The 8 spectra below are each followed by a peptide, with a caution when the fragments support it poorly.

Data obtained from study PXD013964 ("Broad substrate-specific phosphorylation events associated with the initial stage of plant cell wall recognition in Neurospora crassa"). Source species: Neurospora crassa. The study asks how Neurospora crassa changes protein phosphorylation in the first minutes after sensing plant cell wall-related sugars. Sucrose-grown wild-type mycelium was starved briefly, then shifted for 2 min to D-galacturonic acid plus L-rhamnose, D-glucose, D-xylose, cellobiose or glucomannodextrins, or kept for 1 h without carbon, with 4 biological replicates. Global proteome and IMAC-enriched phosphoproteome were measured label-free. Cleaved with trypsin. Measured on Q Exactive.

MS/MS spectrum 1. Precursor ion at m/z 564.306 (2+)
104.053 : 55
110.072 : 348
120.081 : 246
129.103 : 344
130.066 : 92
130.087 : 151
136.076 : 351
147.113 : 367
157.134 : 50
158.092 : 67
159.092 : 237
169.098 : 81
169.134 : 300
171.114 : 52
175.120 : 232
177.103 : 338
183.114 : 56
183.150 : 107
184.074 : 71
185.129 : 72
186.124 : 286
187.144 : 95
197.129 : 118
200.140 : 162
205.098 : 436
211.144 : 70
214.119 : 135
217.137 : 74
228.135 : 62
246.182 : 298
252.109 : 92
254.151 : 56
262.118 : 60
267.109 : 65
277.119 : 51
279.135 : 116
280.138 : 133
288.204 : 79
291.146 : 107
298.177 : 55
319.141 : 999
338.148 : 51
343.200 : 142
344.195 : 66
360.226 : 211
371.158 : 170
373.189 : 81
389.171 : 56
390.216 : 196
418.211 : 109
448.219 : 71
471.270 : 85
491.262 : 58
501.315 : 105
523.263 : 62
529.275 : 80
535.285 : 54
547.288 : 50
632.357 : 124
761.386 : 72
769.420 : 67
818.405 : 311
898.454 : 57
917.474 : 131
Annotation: 147.113: y1 +K, 535.285: y4 +WTT, 761.386: y6 +PE, 818.405: y7 +G, 917.474: y8 +V, 211.144: b2 +IP, 129.103: y1-H2O, 130.087: y1-NH3, 183.150: a2, 159.092: immonium W
Peptide call: IPVGPEWTTK
Conf.: secure, 99%
Share of listed intensity explained: 19% | Bonds covered: 5 of 9 | Organism: Neurospora crassa | Order taken from the database: I1-P2, P5-E6, W7-T9

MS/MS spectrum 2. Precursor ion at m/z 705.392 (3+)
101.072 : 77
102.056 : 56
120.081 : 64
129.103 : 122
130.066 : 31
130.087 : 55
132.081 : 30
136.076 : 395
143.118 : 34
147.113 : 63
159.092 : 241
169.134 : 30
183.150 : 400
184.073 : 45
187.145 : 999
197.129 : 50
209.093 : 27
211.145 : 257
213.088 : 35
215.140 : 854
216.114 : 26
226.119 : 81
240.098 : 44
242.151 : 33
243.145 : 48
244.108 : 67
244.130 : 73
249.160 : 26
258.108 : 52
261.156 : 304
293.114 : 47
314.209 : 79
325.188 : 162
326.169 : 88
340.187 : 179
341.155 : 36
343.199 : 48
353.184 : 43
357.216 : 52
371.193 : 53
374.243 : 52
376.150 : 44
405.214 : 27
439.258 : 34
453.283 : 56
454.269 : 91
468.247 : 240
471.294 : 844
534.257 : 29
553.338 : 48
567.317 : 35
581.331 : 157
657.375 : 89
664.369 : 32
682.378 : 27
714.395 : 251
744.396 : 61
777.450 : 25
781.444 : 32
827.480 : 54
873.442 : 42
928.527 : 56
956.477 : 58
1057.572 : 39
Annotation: 147.113: y1 +K, 261.156: y2 +N, 374.243: y3 +L, 471.294: y4 +P, 657.375: y5 +W, 714.395: y6 +G, 827.480: y7 +I, 928.527: y8 +T, 215.140: b2 +TL, 314.209: b3 +V, 781.444: b7, 129.103: y1-H2O, 130.087: y1-NH3, 243.145: y2-H2O, 244.130: y2-NH3, 357.216: y3-NH3, 453.283: y4-H2O, 454.269: y4-NH3, 197.129: b2-H2O, 187.145: a2, 183.150: internal PI-CO, 211.145: internal PI, 216.114: internal GW-CO, 240.098: internal EQ-H2O, 242.151: internal QL, 244.108: internal GW, 258.108: internal EQ, 293.114: internal YE, 325.188: internal PLN, 340.187: internal PIE, 353.184: internal IEQ-H2O, 371.193: internal IEQ, 405.214: internal QLY, 439.258: internal VPIE, 468.247: internal PIEQ, 534.257: internal EQLY, 581.331: internal PIEQL, 744.396: internal PIEQLY, 101.072: immonium Q, 102.056: immonium E, 136.076: immonium Y, 159.092: immonium W
Peptide call: TLVPIEQLYETIGWPLNK
Conf.: secure, 99%
Share of listed intensity explained: 88% | Bonds covered: 11 of 17 | Organism: Neurospora crassa | Order taken from the database: T1-L2, P4-Q7, L8-E10

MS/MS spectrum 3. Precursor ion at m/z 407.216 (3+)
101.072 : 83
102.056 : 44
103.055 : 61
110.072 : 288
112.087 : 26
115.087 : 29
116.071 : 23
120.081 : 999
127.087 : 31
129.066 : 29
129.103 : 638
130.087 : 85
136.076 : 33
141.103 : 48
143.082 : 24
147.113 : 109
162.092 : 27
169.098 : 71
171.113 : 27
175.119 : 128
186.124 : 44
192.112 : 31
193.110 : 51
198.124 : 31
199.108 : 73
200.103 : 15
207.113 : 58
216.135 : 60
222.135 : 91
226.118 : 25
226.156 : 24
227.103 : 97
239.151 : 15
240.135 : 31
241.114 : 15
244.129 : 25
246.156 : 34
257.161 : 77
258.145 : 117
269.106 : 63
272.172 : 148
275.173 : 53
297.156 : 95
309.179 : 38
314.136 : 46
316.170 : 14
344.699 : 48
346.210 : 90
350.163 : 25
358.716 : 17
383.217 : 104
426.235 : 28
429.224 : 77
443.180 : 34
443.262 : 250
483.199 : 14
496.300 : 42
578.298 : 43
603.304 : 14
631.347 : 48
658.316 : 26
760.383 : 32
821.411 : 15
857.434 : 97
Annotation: 147.113: y1 +K, 275.173: y2 +Q, 346.210: y3 +A, 443.262: y4 +P, 222.135: y4++, 631.347: y6 +ST, 316.170: y6++, 760.383: y7 +E, 857.434: y8 +P, 429.224: y8++, 129.103: y1-H2O, 130.087: y1-NH3, 257.161: y2-H2O, 258.145: y2-NH3, 426.235: y4-NH3, 658.316: b6-H2O, 207.113: a2, 141.103: internal PA-CO, 169.098: internal PA, 171.113: internal TP-CO, 198.124: internal SK-H2O, 199.108: internal TP, 200.103: internal AQ, 216.135: internal SK, 226.156: internal KP, 227.103: internal PE, 297.156: internal PAQ, 314.136: internal PES, 101.072: immonium Q, 102.056: immonium E, 120.081: immonium F
Peptide call: FSKPESTPAQK
Conf.: secure, 99%
Share of listed intensity explained: 70% | Bonds covered: 7 of 10 | Organism: Neurospora crassa | Order taken from the database: F1-K3, S6-T7

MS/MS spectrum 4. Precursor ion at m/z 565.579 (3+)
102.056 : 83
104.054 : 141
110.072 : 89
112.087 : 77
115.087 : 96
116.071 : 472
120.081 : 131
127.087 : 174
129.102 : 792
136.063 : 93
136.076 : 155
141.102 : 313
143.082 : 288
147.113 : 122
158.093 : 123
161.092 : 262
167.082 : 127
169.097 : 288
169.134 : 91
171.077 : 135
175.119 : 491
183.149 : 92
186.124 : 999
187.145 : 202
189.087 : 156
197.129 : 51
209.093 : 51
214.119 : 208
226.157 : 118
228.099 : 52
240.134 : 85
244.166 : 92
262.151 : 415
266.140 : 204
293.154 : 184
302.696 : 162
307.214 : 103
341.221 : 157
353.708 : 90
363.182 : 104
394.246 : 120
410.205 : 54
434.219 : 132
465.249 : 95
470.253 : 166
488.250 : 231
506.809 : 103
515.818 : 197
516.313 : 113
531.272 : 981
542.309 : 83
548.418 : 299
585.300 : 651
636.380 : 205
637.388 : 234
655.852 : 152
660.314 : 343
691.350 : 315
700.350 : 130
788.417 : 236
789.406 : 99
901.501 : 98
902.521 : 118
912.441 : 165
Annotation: 175.119: y1 +R, 363.182: y3 +GM, 434.219: y4 +A, 531.272: y5 +P, 266.140: y5++, 660.314: y6 +E, 788.417: y7 +K, 901.501: y8 +L, 189.087: b2 +ST, 158.093: y1-NH3, 542.309: y10-H3PO4++, 171.077: b2-H2O, 161.092: a2, 102.056: immonium E, 104.054: immonium M, 112.087: immonium R-NH3
Peptide call: STSS[Phospho]AS[Phospho]LLKEPAGMR
Conf.: outside chance, 35%
Close rivals: STS[Phospho]SAS[Phospho]LLKEPAGMR - outside chance, 30%; STS[Phospho]S[Phospho]ASLLKEPAGMR - outside chance, 5%; S[Phospho]TSSAS[Phospho]LLKEPAGMR - outside chance, 5%
Positional isomers that this scan does not fully resolve.
Organism: Neurospora crassa

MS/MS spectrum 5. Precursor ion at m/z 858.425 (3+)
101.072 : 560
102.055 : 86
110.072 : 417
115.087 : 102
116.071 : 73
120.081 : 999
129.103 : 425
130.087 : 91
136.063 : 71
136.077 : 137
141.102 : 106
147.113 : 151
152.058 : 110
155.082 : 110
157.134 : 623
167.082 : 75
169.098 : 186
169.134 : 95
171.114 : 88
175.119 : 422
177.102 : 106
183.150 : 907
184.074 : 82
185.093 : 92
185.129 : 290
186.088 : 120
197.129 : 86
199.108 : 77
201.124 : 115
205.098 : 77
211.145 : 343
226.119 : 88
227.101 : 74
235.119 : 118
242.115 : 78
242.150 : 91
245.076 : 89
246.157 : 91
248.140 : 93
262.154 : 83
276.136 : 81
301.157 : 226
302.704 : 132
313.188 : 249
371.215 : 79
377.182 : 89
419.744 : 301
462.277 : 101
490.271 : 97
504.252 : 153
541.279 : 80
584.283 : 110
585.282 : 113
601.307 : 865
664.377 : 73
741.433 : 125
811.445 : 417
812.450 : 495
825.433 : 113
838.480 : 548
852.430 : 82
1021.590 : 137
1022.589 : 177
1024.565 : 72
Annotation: 175.119: y1 +R, 741.433: y6, 371.215: y6++, 838.480: y7 +P, 419.744: y7++, 227.101: b2 +EP, 377.182: b4-H2O, 490.271: b5-H2O, 102.055: a1, 199.108: a2, 852.430: precursor-H2O+++, 101.072: immonium Q, 120.081: immonium F
Peptide call: EPAPLSLFDGS[Phospho]PTTELPPIQLDR
Conf.: outside chance, 25%
Close rivals: EPAPLSLFDGSPTT[Phospho]ELPPIQLDR - outside chance, 15%; EPAPLSLFDGSPT[Phospho]TELPPIQLDR - outside chance, 5%; EPAPLS[Phospho]LFDGSPTTELPPIQLDR - outside chance, 5%
Positional isomers that this scan does not fully resolve.

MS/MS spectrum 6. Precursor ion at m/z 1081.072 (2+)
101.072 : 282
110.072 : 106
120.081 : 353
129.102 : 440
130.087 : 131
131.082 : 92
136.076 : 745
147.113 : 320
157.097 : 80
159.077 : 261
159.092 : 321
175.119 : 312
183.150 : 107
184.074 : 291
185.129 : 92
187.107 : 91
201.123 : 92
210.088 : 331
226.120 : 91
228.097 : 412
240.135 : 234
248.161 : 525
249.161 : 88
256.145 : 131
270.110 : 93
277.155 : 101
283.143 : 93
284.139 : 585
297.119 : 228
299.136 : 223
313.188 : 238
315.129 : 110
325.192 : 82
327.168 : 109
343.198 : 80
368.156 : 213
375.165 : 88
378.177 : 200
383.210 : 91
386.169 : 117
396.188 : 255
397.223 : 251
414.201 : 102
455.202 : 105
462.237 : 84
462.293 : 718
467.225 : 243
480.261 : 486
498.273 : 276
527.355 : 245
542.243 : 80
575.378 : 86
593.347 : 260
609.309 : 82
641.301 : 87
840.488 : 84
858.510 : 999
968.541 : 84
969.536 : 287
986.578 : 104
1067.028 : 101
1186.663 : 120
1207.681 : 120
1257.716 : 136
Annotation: 147.113: y1 +K, 248.161: y2 +T, 462.293: y4 +TI, 575.378: y5 +I, 858.510: y7 +PW, 986.578: y8 +Q, 1257.716: y11 +ASI, 159.077: b2 +AS, 129.102: y1-H2O, 130.087: y1-NH3, 969.536: y8-NH3, 228.097: b3-H2O, 299.136: b4-H2O, 386.169: b5-H2O, 131.082: a2, 343.198: internal AASI, 397.223: internal PWI, 498.273: internal PWIT, 101.072: immonium Q, 159.092: immonium W
Peptide call: ASSASVGSWAASIQPWITITK
Conf.: probable, 90%
Share of listed intensity explained: 43% | Bonds covered: 8 of 20 | Organism: Neurospora crassa | Order taken from the database: A1-S2, S3-A10, A11-I13, P15-W16, T18-I19

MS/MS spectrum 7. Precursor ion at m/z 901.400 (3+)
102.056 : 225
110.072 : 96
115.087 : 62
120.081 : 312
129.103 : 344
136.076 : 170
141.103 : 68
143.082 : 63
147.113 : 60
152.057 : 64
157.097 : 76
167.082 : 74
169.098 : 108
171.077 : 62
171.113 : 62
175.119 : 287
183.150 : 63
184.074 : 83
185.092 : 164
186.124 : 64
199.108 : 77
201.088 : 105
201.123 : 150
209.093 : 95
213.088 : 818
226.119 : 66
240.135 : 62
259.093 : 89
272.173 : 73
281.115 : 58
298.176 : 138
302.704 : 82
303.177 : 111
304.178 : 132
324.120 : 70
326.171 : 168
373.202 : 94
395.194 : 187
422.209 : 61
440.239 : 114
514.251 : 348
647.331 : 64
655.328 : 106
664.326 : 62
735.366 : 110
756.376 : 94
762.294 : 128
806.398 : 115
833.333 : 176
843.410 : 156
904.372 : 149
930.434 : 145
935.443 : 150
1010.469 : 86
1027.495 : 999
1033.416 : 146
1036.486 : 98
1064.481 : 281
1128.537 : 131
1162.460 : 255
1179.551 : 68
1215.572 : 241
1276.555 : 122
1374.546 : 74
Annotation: 175.119: y1 +R, 303.177: y2 +Q, 440.239: y3 +H, 655.328: y5 +SQ, 756.376: y6 +T, 843.410: y7 +S, 422.209: y7++, 930.434: y8 +S, 1027.495: y9 +P, 514.251: y9++, 1128.537: y10 +T, 1215.572: y11 +S, 935.443: y17++, 304.178: b2 +RF, 762.294: b6, 833.333: b7 +A, 904.372: b8 +A, 1033.416: b9 +E, 1162.460: b10 +E, 1374.546: b12 +PD, 1010.469: y9-NH3, 373.202: b3-H3PO4, 664.326: b6-H3PO4, 735.366: b7-H3PO4, 806.398: b8-H3PO4, 1064.481: b10-H3PO4, 1276.555: b12-H3PO4, 115.087: internal AA-CO, 143.082: internal AA, 157.097: internal PS-CO, 167.082: internal PS-H2O, 171.113: internal TP-CO, 185.092: internal PS, 199.108: internal TP, 201.088: internal AE, 201.123: internal IS, 213.088: internal PD, 259.093: internal EE, 326.171: internal PDI, 102.056: immonium E, 110.072: immonium H, 120.081: immonium F
Peptide call: RFS[Phospho]SGFAAEEPDISTPSSTSQHQR
Conf.: favoured, 70%
Close rivals: RFSS[Phospho]GFAAEEPDISTPSSTSQHQR - outside chance, 30%
Positional isomers that this scan does not fully resolve.
Organism: Neurospora crassa

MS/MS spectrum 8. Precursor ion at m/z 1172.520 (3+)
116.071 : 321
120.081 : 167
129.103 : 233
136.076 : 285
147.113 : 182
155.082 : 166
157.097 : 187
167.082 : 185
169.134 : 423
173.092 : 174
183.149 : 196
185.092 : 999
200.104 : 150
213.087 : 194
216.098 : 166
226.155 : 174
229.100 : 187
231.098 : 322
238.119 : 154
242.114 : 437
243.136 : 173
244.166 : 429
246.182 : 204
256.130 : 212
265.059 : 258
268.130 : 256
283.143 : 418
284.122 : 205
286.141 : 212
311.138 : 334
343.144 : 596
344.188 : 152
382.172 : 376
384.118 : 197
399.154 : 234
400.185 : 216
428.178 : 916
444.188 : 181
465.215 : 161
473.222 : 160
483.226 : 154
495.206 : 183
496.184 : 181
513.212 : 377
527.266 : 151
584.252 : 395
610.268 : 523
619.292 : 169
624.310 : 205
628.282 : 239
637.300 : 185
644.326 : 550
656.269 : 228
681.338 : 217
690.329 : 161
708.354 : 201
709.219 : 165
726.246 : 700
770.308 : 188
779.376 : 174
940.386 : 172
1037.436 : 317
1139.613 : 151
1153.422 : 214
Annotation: 116.071: y1 +P, 384.118: y3 +TS[Phospho], 726.246: y6 +PMN, 1153.422: y11, 311.138: b2 +YF, 382.172: b3 +A, 483.226: b4 +T, 185.092: y2-H3PO4, 265.059: y2-H2O, 286.141: y3-H3PO4, 400.185: y4-H3PO4, 628.282: y6-H3PO4, 709.219: y6-NH3, 465.215: b4-H2O, 637.300: b6-H2O, 779.376: b8-H2O, 283.143: a2, 200.104: internal GAA, 238.119: internal TGP-H2O, 242.114: internal PSG, 256.130: internal TGP, 284.122: internal GEP, 343.144: internal PMN, 428.178: internal PSGGE, 444.188: internal PMNT, 120.081: immonium F, 136.076: immonium Y
Peptide call: YFATTAAAQATGPLMGAATEAGNPVPSGGEPMNTS[Phospho]P
Conf.: probable, 85%
Share of listed intensity explained: 50% | Bonds covered: 7 of 35 | Organism: Neurospora crassa | Order taken from the database: Y1-F2, T5-V25, P26-E30, P31-N33, T34-S35